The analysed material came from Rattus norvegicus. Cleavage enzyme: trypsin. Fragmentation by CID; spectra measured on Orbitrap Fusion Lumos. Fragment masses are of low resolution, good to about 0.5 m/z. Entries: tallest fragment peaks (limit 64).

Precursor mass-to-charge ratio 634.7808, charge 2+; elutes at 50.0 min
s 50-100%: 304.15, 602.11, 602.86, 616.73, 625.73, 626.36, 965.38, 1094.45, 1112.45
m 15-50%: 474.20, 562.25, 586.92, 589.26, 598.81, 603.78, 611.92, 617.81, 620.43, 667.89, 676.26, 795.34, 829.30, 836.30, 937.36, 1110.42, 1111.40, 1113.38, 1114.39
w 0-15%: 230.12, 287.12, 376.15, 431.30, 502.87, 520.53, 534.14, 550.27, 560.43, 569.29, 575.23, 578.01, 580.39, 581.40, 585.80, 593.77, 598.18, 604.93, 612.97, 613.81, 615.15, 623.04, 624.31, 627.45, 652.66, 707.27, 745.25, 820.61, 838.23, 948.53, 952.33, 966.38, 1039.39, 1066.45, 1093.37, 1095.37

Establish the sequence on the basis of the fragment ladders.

Precursor: m/z 634.7808; charge: 2+; neutral mass: 1267.547 Da.

Series: y; read from: C-terminus; start: water plus a proton (19.018):
y2 304.15: +285.13 = a gap consistent with E + R, or V + W
y ion 707.27: +403.12 = a gap, not read here
y ion 838.23: +130.96 = M
y ion 952.33: +114.10 = N
Delta mass, final y ion to intact peptide (MH+): 316.22 = S with the terminal +229.16

b ladder from the N-terminus, baseline proton = 1.007:
b2 431.30: +430.29 = a gap consistent with N + S, after taking off the terminal +229.16
b3 562.25: +130.95 = M
b4 676.26: +114.01 = N
b5 836.30: +160.04 = C(+57.02)
b6 965.38: +129.08 = E
b7 1094.45: +129.07 = E
Going from the last b ion to the whole peptide (MH+ minus water): 156.09 = R

The matching sequence is [+229.1629]-SNMNC[+57.0215]EER, which has a calculated mass of 1267.549 Da.

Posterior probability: 0.99
Matched peaks:
y2 304.15
y5 707.27
y6 838.23
y7 952.33
b2 431.30
b3 562.25
b4 676.26
b5 836.30
b6 965.38
b7 1094.45
y2-NH3 287.12
y4-H2O 575.23
b6-NH3 948.53
a3 534.14
a6 937.36
a7 1066.45
p-H2O++ 625.73
b6 13C 966.38
b7 13C 1095.37